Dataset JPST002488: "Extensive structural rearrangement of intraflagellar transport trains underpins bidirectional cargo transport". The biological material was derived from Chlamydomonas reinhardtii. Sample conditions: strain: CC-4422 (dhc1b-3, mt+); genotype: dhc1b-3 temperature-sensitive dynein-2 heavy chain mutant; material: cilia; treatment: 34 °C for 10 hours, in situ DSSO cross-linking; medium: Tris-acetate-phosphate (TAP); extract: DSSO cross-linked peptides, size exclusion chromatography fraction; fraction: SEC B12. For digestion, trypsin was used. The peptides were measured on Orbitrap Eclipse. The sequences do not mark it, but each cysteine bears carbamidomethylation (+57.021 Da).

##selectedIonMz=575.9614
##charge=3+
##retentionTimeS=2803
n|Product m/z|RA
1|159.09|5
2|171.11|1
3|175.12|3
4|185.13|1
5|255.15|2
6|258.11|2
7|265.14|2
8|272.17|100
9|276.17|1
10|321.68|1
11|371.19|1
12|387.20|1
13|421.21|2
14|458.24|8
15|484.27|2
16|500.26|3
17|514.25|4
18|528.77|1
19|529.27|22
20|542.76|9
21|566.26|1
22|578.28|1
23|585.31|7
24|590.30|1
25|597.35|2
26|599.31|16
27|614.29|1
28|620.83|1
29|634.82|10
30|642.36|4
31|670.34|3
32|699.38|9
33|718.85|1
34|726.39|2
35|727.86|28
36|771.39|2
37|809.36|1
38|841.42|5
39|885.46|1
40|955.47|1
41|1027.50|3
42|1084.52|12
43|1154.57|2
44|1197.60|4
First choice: FKAHLEDWGLAADPR
Conf.: near certain, 99%
Mods: none
Formula: C79H116N22O22
Calculated monoisotopic mass: 1724.8635 Da
Cleavages seen: 12 of 14
Organism: Chlamydomonas reinhardtii
Measured neutral mass: 1724.862 Da
Annotated peaks: 159.09 = imm W, 171.11 = GL internal, 175.12 = y_1, 185.13 = LA internal, 255.15 = y_2-NH3, 258.11 = AAD internal, 265.14 = y_5++, 272.17 = y_2, 276.17 = b_2, 321.68 = y_6++, 371.19 = LAAD internal, 387.20 = y_3, 421.21 = b_7++, 458.24 = y_4, 484.27 = b_4, 514.25 = b_8++, 529.27 = y_5, 542.76 = b_9++, 590.30 = b_10-H2O++, 597.35 = b_5, 599.31 = b_10++, 634.82 = b_11++, 642.36 = y_6, 670.34 = b_12++, 699.38 = y_7, 718.85 = b_13-H2O++, 726.39 = b_6, 727.86 = b_13++, 841.42 = b_7, 885.46 = y_8, 1027.50 = b_8, 1084.52 = b_9, 1197.60 = b_10